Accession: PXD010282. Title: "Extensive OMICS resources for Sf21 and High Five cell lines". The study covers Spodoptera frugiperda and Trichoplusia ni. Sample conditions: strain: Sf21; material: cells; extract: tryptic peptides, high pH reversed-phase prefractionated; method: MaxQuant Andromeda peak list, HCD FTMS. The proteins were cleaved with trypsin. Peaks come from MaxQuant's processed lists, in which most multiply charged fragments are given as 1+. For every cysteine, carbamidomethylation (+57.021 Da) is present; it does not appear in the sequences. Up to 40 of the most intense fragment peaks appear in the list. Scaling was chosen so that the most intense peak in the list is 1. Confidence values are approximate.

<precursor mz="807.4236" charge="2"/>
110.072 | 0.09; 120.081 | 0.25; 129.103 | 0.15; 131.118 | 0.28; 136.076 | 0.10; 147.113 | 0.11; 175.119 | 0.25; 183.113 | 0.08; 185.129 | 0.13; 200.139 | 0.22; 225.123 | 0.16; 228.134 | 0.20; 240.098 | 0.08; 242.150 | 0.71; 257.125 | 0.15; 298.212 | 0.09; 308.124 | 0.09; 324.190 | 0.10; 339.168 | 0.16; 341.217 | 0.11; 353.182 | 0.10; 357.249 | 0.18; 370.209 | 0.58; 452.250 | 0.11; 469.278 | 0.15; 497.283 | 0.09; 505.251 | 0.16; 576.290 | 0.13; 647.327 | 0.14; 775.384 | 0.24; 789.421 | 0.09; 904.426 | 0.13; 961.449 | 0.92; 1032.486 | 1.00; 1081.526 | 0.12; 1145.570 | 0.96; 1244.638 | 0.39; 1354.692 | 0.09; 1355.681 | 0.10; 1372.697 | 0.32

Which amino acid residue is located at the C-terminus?
R (arginine).

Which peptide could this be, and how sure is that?
LQQVLAGEQAAGSWR (0.99)

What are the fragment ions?
175.119 y1
505.251 y4
576.290 y5
647.327 y6
775.384 y7
904.426 y8
961.449 y9
1032.486 y10
1145.570 y11
1244.638 y12
1372.697 y13
242.150 b2
370.209 b3
469.278 b4
1354.692 y13-H2O
1355.681 y13-NH3
225.123 b2-NH3
353.182 b3-NH3
452.250 b4-NH3
185.129 int(LA)
200.139 int(QV-CO)
228.134 int(QV)
257.125 int(QQ)
341.217 int(QVL)

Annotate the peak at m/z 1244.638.
Peak at m/z 1244.638, assigned y12: the last 12 residues (VLAGEQAAGSWR), charge 1+.

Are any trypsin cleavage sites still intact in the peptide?
Missed sites: 0.